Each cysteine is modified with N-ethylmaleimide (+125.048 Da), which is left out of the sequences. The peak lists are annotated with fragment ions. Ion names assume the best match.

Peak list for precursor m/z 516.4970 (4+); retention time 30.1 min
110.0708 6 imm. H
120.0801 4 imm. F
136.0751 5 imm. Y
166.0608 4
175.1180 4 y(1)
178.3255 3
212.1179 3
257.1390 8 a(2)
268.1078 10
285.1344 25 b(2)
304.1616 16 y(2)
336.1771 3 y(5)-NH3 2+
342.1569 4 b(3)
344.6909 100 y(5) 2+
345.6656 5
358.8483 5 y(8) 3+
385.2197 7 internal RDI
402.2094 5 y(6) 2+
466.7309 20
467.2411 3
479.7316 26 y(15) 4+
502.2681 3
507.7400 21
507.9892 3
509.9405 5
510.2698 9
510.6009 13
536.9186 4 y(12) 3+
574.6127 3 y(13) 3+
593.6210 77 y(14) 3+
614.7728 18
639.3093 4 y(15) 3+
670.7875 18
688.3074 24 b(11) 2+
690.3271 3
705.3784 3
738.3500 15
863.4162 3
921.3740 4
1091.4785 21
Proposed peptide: FHGIYQQDDRDIRDER, 0.98
Modified residues: none; Calculated monoisotopic mass: 2061.9617 Da; Intensity explained: 64%; Bonds covered: 9 of 15; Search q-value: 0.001

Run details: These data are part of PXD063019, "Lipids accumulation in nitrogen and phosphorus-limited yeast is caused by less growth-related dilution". Organisms in this study: Yarrowia lipolytica and Rhodotorula toruloides. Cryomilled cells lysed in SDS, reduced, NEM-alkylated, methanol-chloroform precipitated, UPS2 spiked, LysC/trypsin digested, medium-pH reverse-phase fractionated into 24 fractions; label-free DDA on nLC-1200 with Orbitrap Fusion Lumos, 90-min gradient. Recorded for this sample: strain: IFO0880; material: cells; method: label-free data-dependent acquisition, Orbitrap Fusion Lumos. Protease for the digest: trypsin. Peptides were fragmented with HCD.